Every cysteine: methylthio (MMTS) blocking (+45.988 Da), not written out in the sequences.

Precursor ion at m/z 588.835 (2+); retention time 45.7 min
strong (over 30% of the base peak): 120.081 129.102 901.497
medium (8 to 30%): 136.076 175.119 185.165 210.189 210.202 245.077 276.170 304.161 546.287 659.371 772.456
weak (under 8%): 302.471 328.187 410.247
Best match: FKEILLEER
Probability correct: 99%
Elemental formula: C54H89N13O16
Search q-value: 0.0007
Organism: Caenorhabditis elegans
Order not shown by the fragments: F1-K2, L6-E7
Fragment ions:
imm. F 120.081
y1 175.119
b2 276.170
y2 304.161
y4 546.287
y5 659.371
y6 772.456
y7 901.497

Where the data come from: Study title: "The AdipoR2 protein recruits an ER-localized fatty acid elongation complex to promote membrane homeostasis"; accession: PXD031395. Species listed for the study: Caenorhabditis elegans and Homo sapiens. Experimental condition: material: whole worms; genotype: HA::PAQR-2 (endogenous tag); extract: anti-HA immunoprecipitate; method: Q Exactive HF, HCD. Digestion: trypsin. Fragmentation = HCD.